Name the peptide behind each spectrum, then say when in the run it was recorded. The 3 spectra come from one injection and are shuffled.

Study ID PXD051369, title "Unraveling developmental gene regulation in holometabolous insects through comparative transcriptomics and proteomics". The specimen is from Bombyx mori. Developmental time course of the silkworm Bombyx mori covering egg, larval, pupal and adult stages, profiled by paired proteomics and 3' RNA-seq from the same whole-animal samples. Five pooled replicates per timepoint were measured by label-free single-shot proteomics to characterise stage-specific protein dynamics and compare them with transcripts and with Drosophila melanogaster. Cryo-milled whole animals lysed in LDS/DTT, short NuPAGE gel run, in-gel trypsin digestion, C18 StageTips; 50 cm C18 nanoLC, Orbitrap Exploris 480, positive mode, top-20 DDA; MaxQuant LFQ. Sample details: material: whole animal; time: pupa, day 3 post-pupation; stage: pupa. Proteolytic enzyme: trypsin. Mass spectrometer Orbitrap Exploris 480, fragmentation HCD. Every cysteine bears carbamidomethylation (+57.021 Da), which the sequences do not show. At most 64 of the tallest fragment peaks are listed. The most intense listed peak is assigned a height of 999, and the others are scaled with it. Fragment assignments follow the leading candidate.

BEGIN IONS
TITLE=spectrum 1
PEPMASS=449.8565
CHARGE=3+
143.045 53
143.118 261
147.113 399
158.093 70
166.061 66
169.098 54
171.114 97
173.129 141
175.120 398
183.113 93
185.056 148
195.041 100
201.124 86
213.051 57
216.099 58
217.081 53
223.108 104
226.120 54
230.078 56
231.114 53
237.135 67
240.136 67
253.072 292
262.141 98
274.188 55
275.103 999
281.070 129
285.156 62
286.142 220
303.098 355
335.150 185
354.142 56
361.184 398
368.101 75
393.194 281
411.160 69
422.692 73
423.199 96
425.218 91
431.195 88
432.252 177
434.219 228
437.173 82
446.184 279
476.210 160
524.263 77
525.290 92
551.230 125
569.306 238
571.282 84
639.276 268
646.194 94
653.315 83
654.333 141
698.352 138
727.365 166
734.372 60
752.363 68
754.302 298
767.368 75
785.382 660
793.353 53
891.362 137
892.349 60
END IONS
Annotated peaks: y1 +R 175.12; y3 +GE 361.18; y4 +N[Deamidated] 476.21; y5 +Y 639.28; y6 +D 754.30; y7 +H 891.36; y7 2+ 446.18; b2 +DN 230.08; y1-NH3 158.09; y9-NH3 2+ 551.23; b2-NH3 213.05
Leading candidate: DNQVHDYN[Deamidated]GER (very high)
RT (min): 25.7

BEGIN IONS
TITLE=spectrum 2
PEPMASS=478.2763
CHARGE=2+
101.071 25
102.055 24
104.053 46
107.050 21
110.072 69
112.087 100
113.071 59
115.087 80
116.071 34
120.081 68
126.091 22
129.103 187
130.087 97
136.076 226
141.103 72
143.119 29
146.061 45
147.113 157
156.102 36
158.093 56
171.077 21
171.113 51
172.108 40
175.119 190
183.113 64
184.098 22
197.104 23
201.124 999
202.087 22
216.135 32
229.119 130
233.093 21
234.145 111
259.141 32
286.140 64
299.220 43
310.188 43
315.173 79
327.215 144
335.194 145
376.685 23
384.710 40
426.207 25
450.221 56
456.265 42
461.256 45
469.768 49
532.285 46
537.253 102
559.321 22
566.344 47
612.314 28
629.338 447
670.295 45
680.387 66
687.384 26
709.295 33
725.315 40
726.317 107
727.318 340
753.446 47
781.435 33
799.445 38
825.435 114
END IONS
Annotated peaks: y1 +R 175.12; y5 532.29; y6 +P 629.34; y6 2+ 315.17; b2 +LG 171.11; b3 +R 327.22; b6 +PAA 566.34; b7 +N 680.39; b8 +T 781.44; y1-NH3 158.09; y2-NH3 259.14; y6-NH3 612.31; y7-NH3 2+ 384.71; y8-NH3 825.44; b3-NH3 310.19; a2 143.12; a3 299.22; p-NH3 2+ 469.77; R-NH3 immonium 112.09
Leading candidate: LGRPAANTR (very high)
RT (min): 36.2

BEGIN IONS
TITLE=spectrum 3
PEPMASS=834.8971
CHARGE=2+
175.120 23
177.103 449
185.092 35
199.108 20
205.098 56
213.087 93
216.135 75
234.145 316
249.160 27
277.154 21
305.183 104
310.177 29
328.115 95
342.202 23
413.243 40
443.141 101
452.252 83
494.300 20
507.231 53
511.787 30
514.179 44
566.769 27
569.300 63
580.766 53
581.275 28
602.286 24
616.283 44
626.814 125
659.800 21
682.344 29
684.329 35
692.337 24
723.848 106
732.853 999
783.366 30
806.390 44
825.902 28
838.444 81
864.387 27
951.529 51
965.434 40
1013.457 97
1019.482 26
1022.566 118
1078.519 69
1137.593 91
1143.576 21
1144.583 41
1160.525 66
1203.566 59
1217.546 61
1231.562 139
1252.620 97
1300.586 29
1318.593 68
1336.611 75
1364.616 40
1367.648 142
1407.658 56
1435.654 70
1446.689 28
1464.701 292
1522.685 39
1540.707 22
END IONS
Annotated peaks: y2 +SK 234.15; y3 +A 305.18; y4 +F 452.25; y6 +TE 682.34; y7 +R 838.44; y8 +I 951.53; y9 +A 1022.57; y9 2+ 511.79; y10 +D 1137.59; y10 2+ 569.30; y11 +D 1252.62; y11 2+ 626.81; y12 +D 1367.65; y12 2+ 684.33; y13 +P 1464.70; y13 2+ 732.85; y14 2+ +F 806.39; b2 +GF 205.10; b11 1217.55; b12 +F 1364.62; b13 +A 1435.65; b14 +S 1522.69; y2-H2O 216.14; y13-H2O 1446.69; y13-H2O 2+ 723.85; a2 177.10; a13 1407.66; int. PD-CO 185.09; int. PD 213.09; int. PDD 328.12; int. PDDD 443.14; int. PDDDA 514.18
Leading candidate: GFPDDDAIRTEFASK (very high)
RT (min): 86.7